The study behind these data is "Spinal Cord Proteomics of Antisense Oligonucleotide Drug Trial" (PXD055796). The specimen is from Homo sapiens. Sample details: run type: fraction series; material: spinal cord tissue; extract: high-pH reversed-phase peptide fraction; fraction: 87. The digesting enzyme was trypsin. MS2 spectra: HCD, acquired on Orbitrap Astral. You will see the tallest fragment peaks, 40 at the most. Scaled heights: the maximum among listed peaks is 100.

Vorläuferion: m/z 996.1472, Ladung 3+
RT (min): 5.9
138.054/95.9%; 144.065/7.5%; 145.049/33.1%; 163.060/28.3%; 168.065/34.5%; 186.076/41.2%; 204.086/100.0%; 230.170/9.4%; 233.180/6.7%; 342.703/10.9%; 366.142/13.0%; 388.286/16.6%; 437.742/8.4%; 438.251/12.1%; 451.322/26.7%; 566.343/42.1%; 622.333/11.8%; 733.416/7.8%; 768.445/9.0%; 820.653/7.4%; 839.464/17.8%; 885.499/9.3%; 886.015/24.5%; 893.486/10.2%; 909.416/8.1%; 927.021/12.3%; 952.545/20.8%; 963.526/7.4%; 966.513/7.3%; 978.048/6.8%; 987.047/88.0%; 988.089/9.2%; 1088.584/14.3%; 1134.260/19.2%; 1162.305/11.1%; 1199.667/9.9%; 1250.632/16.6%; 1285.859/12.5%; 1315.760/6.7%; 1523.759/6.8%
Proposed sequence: (tmtpro)-N(HexNAc2Hex5)VTAQIC(cam)IDK(tmtpro) (0.90)
Precursor error: -1.1 ppm; Explained intensity: 63%; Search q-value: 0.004; Source protein: Collagen alpha-1(VI) chain (COL6A1, P12109); Protein positions: 804-813; Species: Homo sapiens
Interpreted peaks: 138.054 (HexNAc fragment oxonium) | 144.065 (HexNAc fragment oxonium) | 168.065 (HexNAc-2H2O oxonium) | 186.076 (HexNAc-H2O oxonium) | 204.086 (HexNAc oxonium) | 366.142 (HexHexNAc oxonium) | 451.322 (y1) | 566.343 (y2) | 839.464 (y4) | 885.499 (Y0^2) | 952.545 (y5) | 987.047 (Y1^2) | 1088.584 (Y2^2) | 1250.632 (Y4^2)